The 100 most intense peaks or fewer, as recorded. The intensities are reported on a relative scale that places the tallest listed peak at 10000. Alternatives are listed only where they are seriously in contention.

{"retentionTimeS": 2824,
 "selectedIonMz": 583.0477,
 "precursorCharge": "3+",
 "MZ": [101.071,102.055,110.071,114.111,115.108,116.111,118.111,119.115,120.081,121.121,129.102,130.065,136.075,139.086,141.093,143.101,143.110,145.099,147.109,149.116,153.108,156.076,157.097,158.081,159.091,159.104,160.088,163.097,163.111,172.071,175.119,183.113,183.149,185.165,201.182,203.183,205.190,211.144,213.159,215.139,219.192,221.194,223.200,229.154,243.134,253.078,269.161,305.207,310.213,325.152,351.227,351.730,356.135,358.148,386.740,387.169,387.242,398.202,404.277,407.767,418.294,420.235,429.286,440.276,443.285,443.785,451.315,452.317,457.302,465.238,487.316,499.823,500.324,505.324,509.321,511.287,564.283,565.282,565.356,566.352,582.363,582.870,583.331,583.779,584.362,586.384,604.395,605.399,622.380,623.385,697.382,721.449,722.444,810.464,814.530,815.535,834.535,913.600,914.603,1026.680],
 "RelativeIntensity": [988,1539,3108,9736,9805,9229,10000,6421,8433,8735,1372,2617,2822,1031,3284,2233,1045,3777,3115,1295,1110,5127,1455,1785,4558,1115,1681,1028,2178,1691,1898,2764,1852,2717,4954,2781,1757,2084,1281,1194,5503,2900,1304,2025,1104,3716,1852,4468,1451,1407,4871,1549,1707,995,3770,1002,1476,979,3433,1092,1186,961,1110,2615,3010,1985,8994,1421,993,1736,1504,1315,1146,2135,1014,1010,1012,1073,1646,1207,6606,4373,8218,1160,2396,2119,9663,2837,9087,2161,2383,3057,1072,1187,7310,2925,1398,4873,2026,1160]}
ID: (itraq8)-VTVPIVLVGNK(itraq8)
Confidence: 0.99
Could also be: -
Modified residues: an iTRAQ 8-plex tag on the N-terminus and an iTRAQ 8-plex tag on K11
Formula: C67[13C]14H143N19[15N]2O20
Calculated monoisotopic mass: 1746.1229 Da
Precursor mass error: -0.9 ppm
Matched intensity: 42%
Cleavages seen: 9 of 10
Interpreted peaks: tag reporter (114.11); tag reporter (115.11); tag reporter (116.11); tag reporter (118.11); tag reporter (119.12); tag reporter (121.12); internal-VPI (310.21); b1 (404.28); y1 (451.32); y1 iso1 (452.32); b2-H2O (487.32); b2 (505.32); y2 (565.36); b3-H2O (586.38); b3 (604.40); b3 iso1 (605.40); y3 (622.38); y3 iso1 (623.39); y4 (721.45); b5 (814.53); b5 iso1 (815.54); y5 (834.54); b6 (913.60); b6 iso1 (914.60); b7 (1026.68)

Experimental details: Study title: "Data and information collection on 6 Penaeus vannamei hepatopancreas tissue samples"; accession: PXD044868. The sample is from Penaeus vannamei. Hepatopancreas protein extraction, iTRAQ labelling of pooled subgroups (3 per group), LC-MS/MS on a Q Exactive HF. Sample details: material: hepatopancreas; treatment: white spot syndrome virus infection; time: 12 h post infection. Digestion enzyme: trypsin. Spectra from Q Exactive HF.